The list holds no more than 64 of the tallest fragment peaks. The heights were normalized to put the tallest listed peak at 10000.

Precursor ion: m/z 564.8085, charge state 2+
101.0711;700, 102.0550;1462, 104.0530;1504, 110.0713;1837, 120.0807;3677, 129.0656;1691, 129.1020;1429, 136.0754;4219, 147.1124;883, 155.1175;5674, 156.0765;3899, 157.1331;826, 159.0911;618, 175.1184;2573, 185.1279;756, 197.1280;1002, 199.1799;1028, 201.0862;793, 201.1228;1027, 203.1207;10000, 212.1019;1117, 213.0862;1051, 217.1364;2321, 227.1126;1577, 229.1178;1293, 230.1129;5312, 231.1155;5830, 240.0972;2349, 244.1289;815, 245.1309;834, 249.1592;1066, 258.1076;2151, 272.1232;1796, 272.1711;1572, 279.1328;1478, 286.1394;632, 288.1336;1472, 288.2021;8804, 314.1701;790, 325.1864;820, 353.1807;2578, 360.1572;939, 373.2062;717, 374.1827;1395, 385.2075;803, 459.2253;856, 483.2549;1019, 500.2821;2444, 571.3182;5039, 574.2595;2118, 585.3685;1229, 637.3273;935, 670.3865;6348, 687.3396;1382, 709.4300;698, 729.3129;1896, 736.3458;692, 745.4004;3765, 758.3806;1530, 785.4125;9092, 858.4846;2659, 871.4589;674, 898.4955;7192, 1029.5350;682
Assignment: VMIDVAPDLR, 99%
Mass error: +1.4 ppm | Share of listed intensity explained: 48% | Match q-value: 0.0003 | Source protein: Synaptic functional regulator FMR1-like (LOC116294083, A0A6P8HXS9) | Location: 129-138 | Measured neutral mass: 1127.602 Da
Fragment matches:
203.1207,a2
785.4125,y7
288.2021,y2
898.4955,y8
670.3865,y6
231.1155,b2
571.3182,y5
175.1184,y1
500.2821,y4
217.1364,MI-28 internal
104.0530,imm(M)
229.1178,ID internal
213.0862,PD internal
201.1228,ID-28 internal
483.2549,y4-17
360.1572,MID internal
459.2253,b4
245.1309,MI internal
1029.5350,y9
286.1394,DVA internal

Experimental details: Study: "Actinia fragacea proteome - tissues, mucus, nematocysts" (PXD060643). The specimen is from Actinia fragacea. Proteins were cut into peptides with trypsin. Data acquired on Q Exactive HF.